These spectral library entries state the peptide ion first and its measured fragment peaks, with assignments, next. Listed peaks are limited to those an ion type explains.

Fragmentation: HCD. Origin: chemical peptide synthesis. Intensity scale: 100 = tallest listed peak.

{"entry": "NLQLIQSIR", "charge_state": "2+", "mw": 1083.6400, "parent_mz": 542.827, "mzs": [175.119, 200.139, 211.108, 214.155, 228.134, 242.150, 288.203, 308.693, 338.180, 339.166, 355.234, 356.193, 375.235, 420.259, 429.264, 441.283, 452.250, 469.277, 477.292, 485.284, 485.806, 486.269, 503.294, 565.335, 582.360, 616.378, 712.438, 729.462, 839.511, 840.496, 857.521], "intensities": [8, 97, 2, 3, 36, 13, 5, 3, 2, 9, 5, 46, 21, 29, 11, 2, 4, 20, 2, 2, 6, 2, 46, 3, 4, 65, 2, 85, 2, 10, 100], "ion": ["y1", "a2", "b2-NH3", "internal LQ-CO", "b2", "internal LQ", "y2", "y5++", "b3-H2O", "b3-NH3", "internal LQL", "b3", "y3", "y7-H2O++", "y7++", "a4", "b4-NH3", "b4", "y8-NH3++", "y4-H2O", "y8++", "y4-NH3", "y4", "b5-NH3", "b5", "y5", "y6-NH3", "y6", "y7-H2O", "y7-NH3", "y7"]}
Confidence: 0.99